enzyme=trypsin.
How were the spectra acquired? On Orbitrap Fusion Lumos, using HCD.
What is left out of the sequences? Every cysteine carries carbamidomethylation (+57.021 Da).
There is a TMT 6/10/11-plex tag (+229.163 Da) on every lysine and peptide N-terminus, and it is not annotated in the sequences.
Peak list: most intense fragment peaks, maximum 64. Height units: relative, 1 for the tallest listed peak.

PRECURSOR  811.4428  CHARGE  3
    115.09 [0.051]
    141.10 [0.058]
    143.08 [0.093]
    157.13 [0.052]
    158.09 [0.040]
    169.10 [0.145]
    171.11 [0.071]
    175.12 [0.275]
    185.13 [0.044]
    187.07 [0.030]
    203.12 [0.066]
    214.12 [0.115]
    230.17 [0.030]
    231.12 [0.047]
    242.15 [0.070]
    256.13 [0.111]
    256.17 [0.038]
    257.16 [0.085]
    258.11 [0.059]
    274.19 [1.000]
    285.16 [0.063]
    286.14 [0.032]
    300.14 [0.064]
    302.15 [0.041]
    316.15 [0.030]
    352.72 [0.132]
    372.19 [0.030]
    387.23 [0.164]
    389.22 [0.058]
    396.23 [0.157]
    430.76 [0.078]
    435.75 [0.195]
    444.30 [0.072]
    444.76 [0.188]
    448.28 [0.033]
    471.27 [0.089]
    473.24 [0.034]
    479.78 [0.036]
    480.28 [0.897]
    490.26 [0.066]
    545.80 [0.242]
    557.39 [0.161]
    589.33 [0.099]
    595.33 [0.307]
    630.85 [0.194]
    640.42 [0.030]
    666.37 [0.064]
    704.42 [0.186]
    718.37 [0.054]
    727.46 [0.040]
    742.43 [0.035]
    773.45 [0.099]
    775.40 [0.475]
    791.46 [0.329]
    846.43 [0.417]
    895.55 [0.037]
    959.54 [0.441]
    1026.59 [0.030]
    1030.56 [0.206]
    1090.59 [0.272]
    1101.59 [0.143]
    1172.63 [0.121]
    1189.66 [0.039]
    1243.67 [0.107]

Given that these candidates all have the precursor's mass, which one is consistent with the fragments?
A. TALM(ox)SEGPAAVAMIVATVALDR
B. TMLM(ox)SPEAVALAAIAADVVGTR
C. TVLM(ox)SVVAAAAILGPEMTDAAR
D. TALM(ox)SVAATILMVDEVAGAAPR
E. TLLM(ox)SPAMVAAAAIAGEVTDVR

Choice E, TLLM(ox)SPAMVAAAAIAGEVTDVR.

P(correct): 0.99
Peak assignments: 175.12 [y1+ +R]; 274.19 [y2+ +V]; 389.22 [y3+ +D]; 490.26 [y4+ +T]; 589.33 [y5+ +V]; 718.37 [y6+ +E]; 775.40 [y7+ +G]; 846.43 [y8+ +A]; 1030.56 [y10+ +AI]; 1101.59 [y11+ +A]; 1172.63 [y12+ +A]; 1243.67 [y13+ +A]; 444.30 [b2+ +TL]; 557.39 [b3+ +L]; 704.42 [b4+ +M(ox)]; 791.46 [b5+ +S]; 959.54 [b7+ +PA]; 1090.59 [b8+ +M]; 1189.66 [b9+ +V]; 158.09 [y1-NH3+]; 257.16 [y2-NH3+]; 372.19 [y3-NH3+]; 473.24 [y4-NH3+]; 640.42 [b4-CH4SO+]; 727.46 [b5-CH4SO+]; 773.45 [b5-H2O+]; 895.55 [b7-CH4SO+]; 1026.59 [b8-CH4SO+]; 115.09 [int AA-CO]; 141.10 [int PA-CO]; 143.08 [int AA]; 157.13 [int AI-CO]; 169.10 [int PA]; 171.11 [int VA]; 185.13 [int AI]; 187.07 [int GE]; 203.12 [int MV-CO]; 214.12 [int AAA]; 231.12 [int MV]; 242.15 [int VAA]; 256.13 [int SPA]; 256.17 [int AAI]; 258.11 [int AGE]; 285.16 [int AAAA]; 286.14 [int GEV]; 300.14 [int PAM]; 302.15 [int AMV]; 316.15 [int VTD]; 230.17 [whole tag]